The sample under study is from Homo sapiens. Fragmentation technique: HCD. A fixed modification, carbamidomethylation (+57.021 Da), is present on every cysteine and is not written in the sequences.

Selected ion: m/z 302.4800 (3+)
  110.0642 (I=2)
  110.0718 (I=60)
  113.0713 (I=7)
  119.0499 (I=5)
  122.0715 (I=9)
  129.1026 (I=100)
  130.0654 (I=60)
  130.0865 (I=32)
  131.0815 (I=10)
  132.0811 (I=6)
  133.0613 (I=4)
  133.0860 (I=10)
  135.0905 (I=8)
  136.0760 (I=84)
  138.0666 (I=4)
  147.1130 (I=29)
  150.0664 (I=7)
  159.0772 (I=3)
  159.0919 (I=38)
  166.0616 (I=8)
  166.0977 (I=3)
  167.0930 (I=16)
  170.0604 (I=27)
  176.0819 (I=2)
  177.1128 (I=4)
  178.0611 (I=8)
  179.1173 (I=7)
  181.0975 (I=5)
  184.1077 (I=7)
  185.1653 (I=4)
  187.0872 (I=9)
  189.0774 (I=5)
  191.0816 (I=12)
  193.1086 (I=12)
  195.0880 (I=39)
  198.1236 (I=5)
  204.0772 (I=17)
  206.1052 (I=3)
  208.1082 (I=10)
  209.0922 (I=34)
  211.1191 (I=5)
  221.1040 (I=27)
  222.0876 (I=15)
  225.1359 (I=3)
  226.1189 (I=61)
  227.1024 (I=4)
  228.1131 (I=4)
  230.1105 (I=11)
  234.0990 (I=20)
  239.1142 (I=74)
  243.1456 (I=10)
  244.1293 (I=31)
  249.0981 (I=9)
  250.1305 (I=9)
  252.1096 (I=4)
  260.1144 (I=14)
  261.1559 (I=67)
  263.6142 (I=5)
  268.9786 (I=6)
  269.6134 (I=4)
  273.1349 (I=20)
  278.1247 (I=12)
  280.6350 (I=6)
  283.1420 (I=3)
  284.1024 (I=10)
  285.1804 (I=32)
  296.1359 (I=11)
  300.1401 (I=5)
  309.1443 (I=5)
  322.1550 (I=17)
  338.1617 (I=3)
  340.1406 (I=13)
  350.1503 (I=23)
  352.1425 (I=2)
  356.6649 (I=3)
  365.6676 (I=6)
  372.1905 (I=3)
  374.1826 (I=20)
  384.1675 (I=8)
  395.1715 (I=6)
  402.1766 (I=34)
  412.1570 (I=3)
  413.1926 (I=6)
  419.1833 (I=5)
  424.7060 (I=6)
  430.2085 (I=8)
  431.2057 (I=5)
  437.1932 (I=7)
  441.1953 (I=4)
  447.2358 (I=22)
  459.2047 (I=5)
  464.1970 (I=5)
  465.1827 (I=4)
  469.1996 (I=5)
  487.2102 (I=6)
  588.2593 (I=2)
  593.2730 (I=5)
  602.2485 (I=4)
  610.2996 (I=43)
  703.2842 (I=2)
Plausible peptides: {"GTHYWNK": 0.99}
Mods: none
Theoretical neutral mass: 904.4192 Da
Error: -1.1 ppm
Share of listed intensity explained: 44%
Taxon: Homo sapiens
Observed mass: 904.418 Da
Order not shown by the fragments: none
Marked peaks:
110.0718 → imm H
129.1026 → y1-H2O
130.0865 → y1-NH3
131.0815 → y2(2+)
136.0760 → imm Y
147.1130 → y1
159.0772 → b2
159.0919 → imm W
243.1456 → y2-H2O
244.1293 → y2-NH3
261.1559 → y2
278.1247 → b3-H2O
296.1359 → b3
365.6676 → y5-NH3(2+)
374.1826 → y5(2+)
384.1675 → THY-H2O internal
402.1766 → THY internal
424.7060 → y6(2+)
430.2085 → y3-NH3
447.2358 → y3
464.1970 → YWN internal
487.2102 → HYW internal
588.2593 → THYW internal
593.2730 → y4-NH3
610.2996 → y4